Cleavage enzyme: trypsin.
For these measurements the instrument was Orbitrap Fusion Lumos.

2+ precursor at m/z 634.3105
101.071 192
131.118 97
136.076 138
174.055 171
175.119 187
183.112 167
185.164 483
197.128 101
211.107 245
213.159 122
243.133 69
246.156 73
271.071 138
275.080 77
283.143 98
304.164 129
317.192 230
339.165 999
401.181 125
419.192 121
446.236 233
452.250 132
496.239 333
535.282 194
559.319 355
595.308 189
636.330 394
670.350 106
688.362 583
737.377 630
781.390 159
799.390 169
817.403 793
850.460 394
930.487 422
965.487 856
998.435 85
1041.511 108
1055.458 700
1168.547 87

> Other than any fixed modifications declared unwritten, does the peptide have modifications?
Yes. Modification entry: carbamidomethylation on C5.

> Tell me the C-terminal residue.
K, that is, lysine.

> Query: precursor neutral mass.
1266.606 Da, i.e. (m/z − 1.00728) × 2.

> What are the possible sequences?
VLGGC[+57.0215]WVGYEK
Confidence: 99%
Also possible: none in contention

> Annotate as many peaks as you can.
136.076 → imm(Y)
185.164 → a2+
213.159 → b2+
275.080 → int(GGC[+57.0215])
496.239 → y4+
595.308 → y5+
781.390 → y6+
998.435 → y8+
1055.458 → y9+
1168.547 → y10+

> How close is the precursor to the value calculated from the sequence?
Taking 634.3106 as the calculated m/z, the error equals -0.2 ppm.

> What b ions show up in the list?
b2.

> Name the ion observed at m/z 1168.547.
m/z 1168.547 = y10+; the last 10 residues (LGGCWVGYEK), charge 1+.